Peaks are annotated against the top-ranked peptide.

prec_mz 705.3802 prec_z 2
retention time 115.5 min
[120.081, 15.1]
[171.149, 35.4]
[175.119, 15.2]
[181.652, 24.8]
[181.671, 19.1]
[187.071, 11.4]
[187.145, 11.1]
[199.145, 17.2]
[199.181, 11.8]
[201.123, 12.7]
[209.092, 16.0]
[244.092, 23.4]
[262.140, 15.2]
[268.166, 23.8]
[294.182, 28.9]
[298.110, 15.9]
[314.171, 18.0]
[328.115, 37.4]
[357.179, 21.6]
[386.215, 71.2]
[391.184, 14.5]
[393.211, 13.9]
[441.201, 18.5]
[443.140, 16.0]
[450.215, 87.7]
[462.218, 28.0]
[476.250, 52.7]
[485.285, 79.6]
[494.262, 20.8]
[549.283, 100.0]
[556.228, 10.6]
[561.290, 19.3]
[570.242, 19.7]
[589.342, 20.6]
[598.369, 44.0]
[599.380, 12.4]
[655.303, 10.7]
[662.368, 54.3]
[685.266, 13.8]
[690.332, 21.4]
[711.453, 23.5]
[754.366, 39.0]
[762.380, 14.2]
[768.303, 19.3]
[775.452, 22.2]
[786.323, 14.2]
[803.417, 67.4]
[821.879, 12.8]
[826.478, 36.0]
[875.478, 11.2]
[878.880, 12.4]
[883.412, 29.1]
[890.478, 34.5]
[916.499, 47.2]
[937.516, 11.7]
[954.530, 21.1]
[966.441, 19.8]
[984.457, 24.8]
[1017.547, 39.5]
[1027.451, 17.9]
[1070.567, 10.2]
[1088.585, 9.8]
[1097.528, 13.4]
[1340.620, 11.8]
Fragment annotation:
262.140: y2
391.184: y3
462.218: y4
561.290: y5
690.332: y6
803.417: y7
916.499: y8
1017.547: y9
1088.585: y10
209.092: b2
393.211: b4
494.262: b5
1070.567: y10-H2O
476.250: b5-H2O
589.342: b6-H2O
294.182: a3
Possible sequences:
1. (pyro)-QPIATILEVAEDK	99%
PTMs: cyclisation to pyroglutamate on the N-terminus | Molecular formula: C63H104N14O22 | Theoretical neutral mass: 1408.7450 Da | Mass error: +0.6 ppm | Bond coverage: 10 of 12 | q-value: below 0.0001 | From protein: Methionine synthase (metH, O33259) | Residues: 767-779 | Species: Mycobacterium tuberculosis | Neutral mass: 1408.746 Da | Order not fixed by the main ion series: Q1-P2, D12-K13
Another precursor seems to contribute: VVDPDDIETLQDLIVGAM(ox)R (3+, m/z 705.69): y1 175.119, b2 199.145, b3 314.171, y4 450.215, y5 549.283, y6 662.368, b7 754.366, y7 775.452, b8 883.412, y8 890.478, b9 984.457, b12 1340.620

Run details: Sample from Mycobacterium tuberculosis H37Rv. Proteins were digested with trypsin. The peptides were measured on Orbitrap Eclipse.